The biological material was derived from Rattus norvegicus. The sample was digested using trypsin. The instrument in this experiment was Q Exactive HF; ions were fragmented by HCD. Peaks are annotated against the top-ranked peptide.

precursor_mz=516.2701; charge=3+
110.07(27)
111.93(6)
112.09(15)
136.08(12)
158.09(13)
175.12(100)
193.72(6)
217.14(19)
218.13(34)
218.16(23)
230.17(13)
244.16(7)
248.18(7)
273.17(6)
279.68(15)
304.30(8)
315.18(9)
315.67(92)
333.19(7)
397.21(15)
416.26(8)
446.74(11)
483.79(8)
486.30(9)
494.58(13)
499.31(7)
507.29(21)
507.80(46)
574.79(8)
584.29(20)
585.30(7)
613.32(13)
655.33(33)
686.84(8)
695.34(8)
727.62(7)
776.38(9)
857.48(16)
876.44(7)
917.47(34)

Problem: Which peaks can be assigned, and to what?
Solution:
y1 +R 175.12
y5 584.29
y6 +A 655.33
y8 +YV 917.47
b3++ +(+229.16)-RED 315.67
b4++ +Y 397.21
b5++ +V 446.74
b8++ +AGQ 574.79
b10++ +SH 686.84
y1-NH3 158.09
b3-NH3 613.32
b4-NH3 776.38
Imm-H 110.07
Imm-R-NH3 112.09
Imm-Y 136.08
cleaved tag 230.17

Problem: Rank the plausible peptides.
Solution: (+229.16)-REDYVAGQSHR, confident